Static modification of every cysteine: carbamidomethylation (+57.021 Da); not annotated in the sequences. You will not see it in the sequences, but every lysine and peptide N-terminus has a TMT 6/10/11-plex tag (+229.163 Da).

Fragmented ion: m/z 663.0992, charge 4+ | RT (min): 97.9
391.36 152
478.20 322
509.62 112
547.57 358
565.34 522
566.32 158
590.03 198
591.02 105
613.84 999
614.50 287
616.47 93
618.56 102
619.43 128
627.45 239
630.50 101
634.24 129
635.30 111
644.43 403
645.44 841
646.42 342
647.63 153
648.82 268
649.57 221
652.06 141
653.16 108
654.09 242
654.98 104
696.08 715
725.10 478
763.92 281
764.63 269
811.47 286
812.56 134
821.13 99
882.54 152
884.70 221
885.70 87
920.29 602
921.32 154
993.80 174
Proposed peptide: LSADFHSPLVTELQAFVSSSER - 90%
Modifications: only the fixed ones
Monoisotopic mass: 2648.3649 Da
Explained intensity: 32%
Backbone bonds with an ion: 9 of 21
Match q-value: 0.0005
Protein: Acyl-[acyl-carrier-protein]--UDP-N-acetylglucosamine O-acyltransferase (Synpcc7942_2371, Q31KL8)
Protein positions: 231-252
Organism: Synechococcus elongatus
Precursor neutral mass: 2648.368 Da
Peak assignments: 391.36 -> y3; 478.20 -> y4; 565.34 -> y5; 566.32 -> y5 isotope; 616.47 -> b4; 648.82 -> b10++; 763.92 -> b12++; 811.47 -> y7; 812.56 -> y7 isotope; 882.54 -> y8; 884.70 -> b14++; 920.29 -> b15++; 993.80 -> b16++

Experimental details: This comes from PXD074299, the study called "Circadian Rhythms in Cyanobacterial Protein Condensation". Taxon: Synechococcus elongatus PCC 7942 = FACHB-805. Experimental condition: strain: PCC 7942; time: dawn; extract: insoluble pellet fraction. Peptides were generated by digestion with trypsin. The instrument in this experiment was Orbitrap Fusion Lumos; ions were fragmented by CID. Fragment m/z values are accurate only to about 0.5.